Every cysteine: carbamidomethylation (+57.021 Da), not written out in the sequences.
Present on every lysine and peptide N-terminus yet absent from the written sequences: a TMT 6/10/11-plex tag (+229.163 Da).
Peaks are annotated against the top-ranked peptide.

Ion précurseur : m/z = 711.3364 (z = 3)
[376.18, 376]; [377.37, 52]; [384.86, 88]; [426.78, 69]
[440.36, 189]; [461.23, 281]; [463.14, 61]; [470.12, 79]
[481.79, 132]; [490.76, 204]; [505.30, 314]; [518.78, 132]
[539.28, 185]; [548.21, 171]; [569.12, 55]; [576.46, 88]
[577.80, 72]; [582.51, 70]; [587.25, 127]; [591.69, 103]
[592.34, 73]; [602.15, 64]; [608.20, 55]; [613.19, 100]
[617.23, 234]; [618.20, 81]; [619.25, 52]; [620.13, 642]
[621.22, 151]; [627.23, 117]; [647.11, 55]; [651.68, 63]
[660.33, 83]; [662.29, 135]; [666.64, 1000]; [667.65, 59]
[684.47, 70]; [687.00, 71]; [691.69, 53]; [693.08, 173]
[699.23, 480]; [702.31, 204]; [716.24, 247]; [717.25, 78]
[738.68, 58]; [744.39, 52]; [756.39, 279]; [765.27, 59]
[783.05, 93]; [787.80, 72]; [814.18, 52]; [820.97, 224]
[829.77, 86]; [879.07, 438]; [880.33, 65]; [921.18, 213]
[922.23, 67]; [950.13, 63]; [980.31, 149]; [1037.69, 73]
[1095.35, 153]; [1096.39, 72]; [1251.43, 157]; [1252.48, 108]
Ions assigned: y1 at 376.18, y2 at 505.30, y3 at 620.13, y5 at 950.13, y7^2 at 576.46, y8^2 at 627.23, b3 at 587.25, b4 at 716.24, b6 at 980.31, b6^2 at 490.76, b7 at 1095.35, b7^2 at 548.21, b8^2 at 591.69, b11^2 at 814.18, b12^2 at 879.07, y3-H2O at 602.15, y5-H3PO4^2 at 426.78, y6-H3PO4^2 at 470.12, b3-H2O at 569.12, b6-H2O^2 at 481.79, b7-H2O^2 at 539.28, b9-H3PO4 at 1251.43, b9-H2O^2 at 666.64, y11^2 or b12-H3PO4^2 at 829.77, y1 13C at 377.37, y3 13C at 621.22, b4 13C at 717.25, b7 13C at 1096.39, b9-H3PO4 13C at 1252.48
Candidate sequences:
1. MLLEYTDSS(ph)YDEK [0.80]
2. MLLEYTDS(ph)SYDEK [0.15]
Protein's organism: Mus musculus

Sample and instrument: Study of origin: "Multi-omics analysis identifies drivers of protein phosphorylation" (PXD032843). Species of origin: Mus musculus. Recorded for this sample: strain: Collaborative Cross strains (mixed in multiplex); material: liver; treatment: fasted 6 hours; extract: Fe-NTA phosphopeptide enrichment; multiplexed samples: male and female mice of 58 Collaborative Cross strains plus pooled reference. Proteins were digested with trypsin. Fragmented by CID. Expect fragment mass errors of up to 0.5 m/z.